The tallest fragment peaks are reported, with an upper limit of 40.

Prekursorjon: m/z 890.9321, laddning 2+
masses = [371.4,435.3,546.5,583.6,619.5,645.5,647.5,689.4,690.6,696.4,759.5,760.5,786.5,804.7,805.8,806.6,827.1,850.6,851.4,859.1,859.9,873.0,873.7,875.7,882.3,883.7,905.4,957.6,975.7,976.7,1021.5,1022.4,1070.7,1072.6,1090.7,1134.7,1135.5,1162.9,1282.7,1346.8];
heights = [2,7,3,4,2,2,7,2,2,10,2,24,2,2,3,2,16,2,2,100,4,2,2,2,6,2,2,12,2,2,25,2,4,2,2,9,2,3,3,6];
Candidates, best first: {"(+229.16)-GMQVNM(+15.99)DIPDM(+15.99)LR": "almost certain, 99%"}
Formula: C70[13C]4H126N19[15N]O24S3; Theoretical neutral mass: 1779.8521 Da; Precursor mass error: -1.4 ppm; Share of listed intensity explained: 33%; Observed mass: 1779.850 Da; Order not shown by the fragments: G1-Q3, P9-D10, M11-R13
Peak identities:
| m/z | ion |
|---|---|
| 435.3 | y3 |
| 647.5 | y5 |
| 760.5 | y6 |
| 875.7 | y7 |
| 546.5 | b3 |
| 645.5 | b4 |
| 759.5 | b5 |
| 1021.5 | b7 |
| 1134.7 | b8 |
| 1346.8 | b10 |
| 882.3 | precursor-H2O^2 |
| 1022.4 | b7+i |
| 1135.5 | b8+i |

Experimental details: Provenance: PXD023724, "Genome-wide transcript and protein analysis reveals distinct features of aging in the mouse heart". Species of origin: Mus musculus. Sample details: strain: Diversity Outbred; material: heart; mixed in run: 10 mice of ages 6, 12 and 18 months, both sexes. Proteolytic enzyme: trypsin. Instrument: Orbitrap Fusion; fragmentation: CID. Fragments were measured at unit resolution, so match them within 0.5 m/z.